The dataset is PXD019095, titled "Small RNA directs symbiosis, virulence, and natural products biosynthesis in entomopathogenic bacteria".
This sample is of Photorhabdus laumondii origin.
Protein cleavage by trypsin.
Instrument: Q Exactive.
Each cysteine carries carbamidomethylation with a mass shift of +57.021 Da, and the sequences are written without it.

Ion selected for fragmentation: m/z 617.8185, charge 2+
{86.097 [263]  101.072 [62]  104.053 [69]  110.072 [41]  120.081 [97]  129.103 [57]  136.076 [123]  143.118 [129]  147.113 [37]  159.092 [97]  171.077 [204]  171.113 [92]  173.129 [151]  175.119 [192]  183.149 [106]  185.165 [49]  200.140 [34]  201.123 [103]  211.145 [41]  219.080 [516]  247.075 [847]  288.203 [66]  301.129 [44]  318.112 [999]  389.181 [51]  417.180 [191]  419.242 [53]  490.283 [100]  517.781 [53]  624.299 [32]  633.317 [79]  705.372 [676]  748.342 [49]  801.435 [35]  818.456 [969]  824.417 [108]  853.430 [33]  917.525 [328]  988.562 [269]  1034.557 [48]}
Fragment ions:
y1+ 175.119
y2+ 288.203
y3+ 419.242
y4+ 490.283
y6+ 705.372
y7+ 818.456
y8+ 917.525
y9+ 988.562
b2+ 247.075
b3+ 318.112
b4+ 417.180
y7-NH3+ 801.435
a2+ 219.080
a4+ 389.181
int AV-CO 143.118
int AV 171.113
int LS-CO 173.129
int LS 201.123
Imm-L/I 86.097
Imm-Q 101.072
Imm-M 104.053
Interpretation: DMAVLSQAMIR (confident)
Modified residues: none | Molecular formula: C51H91N15O16S2 | Error: +1.2 ppm | Measured neutral mass: 1233.622 Da